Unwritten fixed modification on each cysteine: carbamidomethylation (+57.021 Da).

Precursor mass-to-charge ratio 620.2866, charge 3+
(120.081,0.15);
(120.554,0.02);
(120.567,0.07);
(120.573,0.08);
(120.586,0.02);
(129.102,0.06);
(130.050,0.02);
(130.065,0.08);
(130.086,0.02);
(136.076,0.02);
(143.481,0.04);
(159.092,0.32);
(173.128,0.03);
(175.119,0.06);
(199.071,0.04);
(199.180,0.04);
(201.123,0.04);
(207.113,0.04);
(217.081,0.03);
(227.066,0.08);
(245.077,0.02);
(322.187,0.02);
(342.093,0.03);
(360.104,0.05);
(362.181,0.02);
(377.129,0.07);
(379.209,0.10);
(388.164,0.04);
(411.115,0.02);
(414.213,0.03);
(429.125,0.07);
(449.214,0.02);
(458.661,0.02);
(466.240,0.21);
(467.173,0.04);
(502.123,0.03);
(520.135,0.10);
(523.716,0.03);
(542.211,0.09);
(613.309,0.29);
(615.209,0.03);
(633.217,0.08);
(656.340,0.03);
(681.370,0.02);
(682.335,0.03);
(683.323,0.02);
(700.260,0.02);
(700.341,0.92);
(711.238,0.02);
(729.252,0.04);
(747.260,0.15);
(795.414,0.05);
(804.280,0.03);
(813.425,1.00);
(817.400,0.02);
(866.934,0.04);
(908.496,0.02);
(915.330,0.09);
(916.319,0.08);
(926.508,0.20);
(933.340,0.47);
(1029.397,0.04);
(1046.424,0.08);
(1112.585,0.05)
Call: [Acetyl]-DSDCLNWLLSFSGFR (0.75)
Precursor neutral mass: 1857.838 Da
Fragment assignments:
* 813.43 = y(7)
* 700.34 = y(6)
* 933.34 = b(7)
* 159.09 = Imm-W
* 613.31 = y(5)
* 466.24 = y(4)
* 926.51 = y(8)
* 120.08 = Imm-F
* 747.26 = b(6)
* 379.21 = y(3)
* 520.14 = b(4)
* 915.33 = b(7)-18
* 1046.42 = b(8)
* 227.07 = b(2)-18
* 633.22 = b(5)
* 916.32 = b(7)-17
* 175.12 = y(1)
* 1112.59 = y(9)
* 360.10 = b(3)
* 795.41 = y(7)-18
* 201.12 = internal LS
* 388.16 = internal CLN
* 1029.40 = b(8)-17
* 729.25 = b(6)-18
* 217.08 = a(2)
* 682.34 = y(6)-18
* 502.12 = b(4)-18
* 342.09 = b(3)-18
* 414.21 = internal LNW
* 173.13 = internal LS-28
* 615.21 = b(5)-18
* 449.21 = y(4)-17
* 908.50 = y(8)-18
* 130.05 = a(1)
* 322.19 = y(2)
* 362.18 = y(3)-17
* 245.08 = b(2)

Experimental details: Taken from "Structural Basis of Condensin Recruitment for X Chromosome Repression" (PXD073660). The sample analysed here came from Caenorhabditis elegans. Sample conditions: treatment: BS3 cross-linking; dose: 0.5 mM BS3; extract: in-gel trypsin digest of cross-linked bands. Protease for the digest: trypsin. The data come from Orbitrap Ascend.